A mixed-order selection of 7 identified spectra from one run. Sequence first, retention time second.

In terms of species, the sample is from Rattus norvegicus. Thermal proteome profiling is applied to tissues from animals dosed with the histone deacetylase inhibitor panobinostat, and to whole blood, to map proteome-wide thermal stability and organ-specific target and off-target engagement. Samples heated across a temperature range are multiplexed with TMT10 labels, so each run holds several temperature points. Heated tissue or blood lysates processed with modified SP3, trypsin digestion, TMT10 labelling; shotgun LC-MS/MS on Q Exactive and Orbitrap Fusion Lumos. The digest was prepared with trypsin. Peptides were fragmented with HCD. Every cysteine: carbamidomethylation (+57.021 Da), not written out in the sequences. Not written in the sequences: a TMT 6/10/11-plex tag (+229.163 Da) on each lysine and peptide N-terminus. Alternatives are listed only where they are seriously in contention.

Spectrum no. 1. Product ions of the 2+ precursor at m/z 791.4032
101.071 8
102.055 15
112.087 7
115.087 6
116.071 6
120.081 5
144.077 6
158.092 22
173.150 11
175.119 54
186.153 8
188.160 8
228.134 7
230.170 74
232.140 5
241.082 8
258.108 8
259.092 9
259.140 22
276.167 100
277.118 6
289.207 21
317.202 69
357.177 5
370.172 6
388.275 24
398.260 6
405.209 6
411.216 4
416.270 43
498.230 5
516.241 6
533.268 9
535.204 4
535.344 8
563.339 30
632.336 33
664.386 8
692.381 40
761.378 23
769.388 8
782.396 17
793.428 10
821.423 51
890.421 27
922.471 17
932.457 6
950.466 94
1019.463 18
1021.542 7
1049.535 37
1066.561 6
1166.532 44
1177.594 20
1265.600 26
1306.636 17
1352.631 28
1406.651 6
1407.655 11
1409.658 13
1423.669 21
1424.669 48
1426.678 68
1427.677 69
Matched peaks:
101.071	immonium Q
102.055	immonium E
112.087	immonium R-NH3
120.081	immonium F
158.092	y1-NH3+
175.119	y1+
228.134	VQ internal
230.170	whole tag
241.082	EE-H2O internal
258.108	QE internal
259.092	EE internal
259.140	y2-NH3+
276.167	y2+
277.118	FE internal
289.207	a1+
317.202	b1+
357.177	EVQ internal
388.275	a2+
398.260	b2-H2O+
405.209	y3+
416.270	b2+
516.241	y4-NH3+
533.268	y4+
535.204	FEEE internal
535.344	a3+
563.339	b3+
632.336	y5+
664.386	a4+
692.381	b4+
761.378	y6+
782.396	p-H2O++
793.428	a5+
821.423	b5+
890.421	y7+
922.471	a6+
932.457	b6-H2O+
950.466	b6+
1019.463	y8+
1021.542	a7+
1049.535	b7+
1166.532	y9+
1177.594	b8+
1265.600	y10+
1306.636	b9+
Interpretation: SVFEEEVQETR
P(correct): 99%
Recorded at 38.9 min

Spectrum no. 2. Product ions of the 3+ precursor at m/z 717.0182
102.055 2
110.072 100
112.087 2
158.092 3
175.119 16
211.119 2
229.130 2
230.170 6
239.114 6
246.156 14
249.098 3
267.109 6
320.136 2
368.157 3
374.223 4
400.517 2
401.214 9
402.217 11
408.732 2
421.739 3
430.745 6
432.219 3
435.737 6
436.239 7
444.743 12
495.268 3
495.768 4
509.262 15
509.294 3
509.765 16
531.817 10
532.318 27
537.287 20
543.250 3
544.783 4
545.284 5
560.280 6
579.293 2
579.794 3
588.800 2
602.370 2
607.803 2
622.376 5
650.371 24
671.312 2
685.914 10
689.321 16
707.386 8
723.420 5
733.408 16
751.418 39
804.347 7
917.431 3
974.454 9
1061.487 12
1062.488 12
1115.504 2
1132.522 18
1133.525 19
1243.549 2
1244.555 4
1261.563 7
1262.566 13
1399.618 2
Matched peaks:
102.055	immonium E
110.072	immonium H
112.087	immonium R-NH3
158.092	y1-NH3+
175.119	y1+
211.119	TH-CO internal
229.130	y2-NH3+
230.170	whole tag
239.114	TH internal
246.156	y2+
249.098	HE-H2O internal
267.109	HE internal
368.157	THE internal
374.223	b2+
432.219	y4+
435.737	b6-H2O++
436.239	b6-H2O++ isotope
444.743	b6++
509.262	b7++
509.294	a3+
509.765	b7++ isotope
537.287	b3+
543.250	y5-NH3+
544.783	b8++
545.284	b8++ isotope
560.280	y5+
579.293	b9-H2O++
607.803	b10-H2O++
622.376	a4+
650.371	b4+
671.312	y6-H2O+
689.321	y6+
723.420	a5+
733.408	b5-H2O+
751.418	b5+
804.347	y7+
917.431	y8+
974.454	y9+
1061.487	y10+
1062.488	y10+ isotope
1115.504	y11-NH3+
1132.522	y11+
1133.525	y11+ isotope
1243.549	y12-H2O+
1261.563	y12+
Interpretation: GSYLTHEASGLDEQGEAR
P(correct): 99%
Recorded at 31.5 min

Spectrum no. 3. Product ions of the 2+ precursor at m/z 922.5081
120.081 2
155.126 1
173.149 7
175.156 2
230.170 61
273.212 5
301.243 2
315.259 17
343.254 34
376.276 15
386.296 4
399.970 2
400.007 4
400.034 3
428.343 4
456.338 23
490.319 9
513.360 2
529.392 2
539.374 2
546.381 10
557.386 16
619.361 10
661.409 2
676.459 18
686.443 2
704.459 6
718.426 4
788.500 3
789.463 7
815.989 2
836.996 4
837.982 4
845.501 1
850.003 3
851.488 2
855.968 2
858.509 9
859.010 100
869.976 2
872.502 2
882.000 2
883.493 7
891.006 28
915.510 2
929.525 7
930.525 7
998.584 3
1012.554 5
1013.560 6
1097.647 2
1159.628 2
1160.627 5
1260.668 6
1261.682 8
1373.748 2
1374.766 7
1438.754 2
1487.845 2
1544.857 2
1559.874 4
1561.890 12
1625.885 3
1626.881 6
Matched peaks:
120.081	immonium F
230.170	whole tag
315.259	a1+
343.254	b1+
376.276	y1+
428.343	a2+
456.338	b2+
490.319	y2+
529.392	a3+
539.374	b3-H2O+
557.386	b3+
619.361	y3+
676.459	a4+
686.443	b4-H2O+
704.459	b4+
718.426	y4+
789.463	y5+
851.488	b5+
872.502	y6-CH4SO+
929.525	y7-CH4SO+
930.525	y7-CH4SO+ isotope
Interpretation: LLTFM(ox)GM(ox)AVENK
P(correct): 99%
Recorded at 51.2 min

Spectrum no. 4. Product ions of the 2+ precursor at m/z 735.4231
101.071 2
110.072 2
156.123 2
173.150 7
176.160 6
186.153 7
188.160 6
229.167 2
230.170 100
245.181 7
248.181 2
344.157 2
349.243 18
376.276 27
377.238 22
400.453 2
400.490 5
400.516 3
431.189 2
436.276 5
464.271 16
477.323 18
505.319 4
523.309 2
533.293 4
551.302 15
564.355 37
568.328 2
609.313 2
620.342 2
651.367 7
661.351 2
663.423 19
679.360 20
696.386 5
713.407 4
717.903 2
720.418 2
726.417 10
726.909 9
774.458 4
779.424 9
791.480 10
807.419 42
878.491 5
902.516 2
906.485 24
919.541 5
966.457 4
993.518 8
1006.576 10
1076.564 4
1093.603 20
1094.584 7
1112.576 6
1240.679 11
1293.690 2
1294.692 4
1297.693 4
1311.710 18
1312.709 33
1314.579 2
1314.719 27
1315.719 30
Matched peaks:
101.071	immonium Q
230.170	whole tag
344.157	SQQ internal
349.243	a1+
376.276	y1+
377.238	b1+
431.189	SSQQ internal
436.276	a2+
464.271	b2+
477.323	y2+
523.309	a3+
533.293	b3-H2O+
551.302	b3+
564.355	y3+
651.367	a4+
661.351	b4-H2O+
663.423	y4+
679.360	b4+
726.417	p-H2O++
726.909	p-NH3++
774.458	y5-NH3+
779.424	a5+
791.480	y5+
807.419	b5+
878.491	a6+
902.516	y6-NH3+
906.485	b6+
919.541	y6+
993.518	b7+
1006.576	y7+
1076.564	b8-H2O+
1093.603	y8+
Interpretation: FSSQQVSTK
P(correct): 99%
Recorded at 31.6 min

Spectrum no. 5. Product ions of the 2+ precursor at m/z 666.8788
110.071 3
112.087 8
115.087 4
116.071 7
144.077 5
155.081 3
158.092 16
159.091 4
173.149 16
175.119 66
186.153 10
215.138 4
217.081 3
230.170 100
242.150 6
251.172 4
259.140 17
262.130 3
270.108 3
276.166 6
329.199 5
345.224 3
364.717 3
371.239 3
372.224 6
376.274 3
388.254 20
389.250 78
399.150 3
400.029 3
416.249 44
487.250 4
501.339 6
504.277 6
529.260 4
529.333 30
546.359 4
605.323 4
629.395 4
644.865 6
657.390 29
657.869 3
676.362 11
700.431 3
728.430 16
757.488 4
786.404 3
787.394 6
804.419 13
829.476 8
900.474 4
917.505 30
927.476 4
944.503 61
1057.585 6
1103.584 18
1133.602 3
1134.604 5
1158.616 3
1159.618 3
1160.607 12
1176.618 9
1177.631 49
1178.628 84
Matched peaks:
112.087	immonium R-NH3
158.092	y1-NH3+
159.091	immonium W
175.119	y1+
215.138	LT internal
217.081	TD internal
230.170	whole tag
242.150	LQ internal
259.140	y2-NH3+
276.166	y2+
371.239	y3-H2O+
372.224	y3-NH3+
388.254	a1+
389.250	y3+
416.249	b1+
487.250	y4-NH3+
501.339	a2+
504.277	y4+
529.333	b2+
605.323	y5+
629.395	a3+
657.390	b3+
657.869	p-H2O++
676.362	y6+
700.431	a4+
728.430	b4+
786.404	y7-H2O+
787.394	y7-NH3+
804.419	y7+
829.476	b5+
900.474	y8-NH3+
917.505	y8+
927.476	b6-NH3+
944.503	b6+
1057.585	b7+
Interpretation: WLQATDLTR
P(correct): 99%
Recorded at 49.5 min

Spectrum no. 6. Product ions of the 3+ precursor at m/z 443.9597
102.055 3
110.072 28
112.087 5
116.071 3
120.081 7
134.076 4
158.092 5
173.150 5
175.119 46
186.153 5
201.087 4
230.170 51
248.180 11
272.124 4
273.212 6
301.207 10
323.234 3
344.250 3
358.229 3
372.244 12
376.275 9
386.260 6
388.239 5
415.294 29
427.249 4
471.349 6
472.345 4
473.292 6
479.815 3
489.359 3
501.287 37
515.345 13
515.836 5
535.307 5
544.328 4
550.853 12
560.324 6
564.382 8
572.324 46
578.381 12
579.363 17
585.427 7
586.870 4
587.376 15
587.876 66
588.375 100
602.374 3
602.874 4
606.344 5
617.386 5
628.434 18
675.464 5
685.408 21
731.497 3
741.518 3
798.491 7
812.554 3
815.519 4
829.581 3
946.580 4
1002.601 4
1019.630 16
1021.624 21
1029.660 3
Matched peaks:
102.055	immonium E
112.087	immonium R-NH3
158.092	y1-NH3+
175.119	y1+
230.170	whole tag
272.124	AEA internal
273.212	a1+
301.207	b1+
323.234	y3++
344.250	a2+
372.244	b2+
415.294	y5++
473.292	a3+
479.815	y6++
501.287	b3+
515.345	y2-NH3+
544.328	a4+
572.324	b4+
578.381	b7++
628.434	y3-NH3+
685.408	b5+
741.518	y4-NH3+
798.491	b6+
812.554	y5-NH3+
829.581	y5+
1029.660	y7+
Interpretation: AAEAILKR
P(correct): 95%
Recorded at 34.5 min

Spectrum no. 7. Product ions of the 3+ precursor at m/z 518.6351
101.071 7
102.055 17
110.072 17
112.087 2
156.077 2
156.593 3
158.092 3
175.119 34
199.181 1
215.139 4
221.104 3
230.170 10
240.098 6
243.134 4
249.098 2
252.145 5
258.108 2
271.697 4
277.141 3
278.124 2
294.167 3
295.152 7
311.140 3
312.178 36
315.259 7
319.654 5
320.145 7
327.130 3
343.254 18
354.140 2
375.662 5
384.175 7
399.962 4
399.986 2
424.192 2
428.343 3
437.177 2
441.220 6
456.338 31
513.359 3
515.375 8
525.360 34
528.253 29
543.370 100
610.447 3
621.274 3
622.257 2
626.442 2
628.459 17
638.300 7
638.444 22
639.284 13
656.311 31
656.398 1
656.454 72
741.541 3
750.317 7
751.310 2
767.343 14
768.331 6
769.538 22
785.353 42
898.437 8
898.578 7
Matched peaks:
101.071	immonium Q
102.055	immonium E
110.072	immonium H
112.087	immonium R-NH3
156.593	y2++
158.092	y1-NH3+
175.119	y1+
215.139	LE-CO internal
230.170	whole tag
240.098	EQ-H2O internal
243.134	LE internal
258.108	EQ internal
294.167	y2-H2O+
295.152	y2-NH3+
312.178	y2+
315.259	a1+
319.654	y5-H2O++
320.145	y5-NH3++
343.254	b1+
354.140	SEH internal
384.175	y6-H2O++
424.192	y3-NH3+
428.343	a2+
441.220	y3+
456.338	b2+
515.375	a3+
525.360	b3-H2O+
528.253	y4+
543.370	b3+
628.459	a4+
638.300	y5-H2O+
638.444	b4-H2O+
639.284	y5-NH3+
656.311	y5+
656.454	b4+
741.541	a5+
767.343	y6-H2O+
768.331	y6-NH3+
769.538	b5+
785.353	y6+
898.437	y7+
898.578	b6+
Interpretation: LLSLLEQSEHR
P(correct): 99%
Recorded at 57.4 min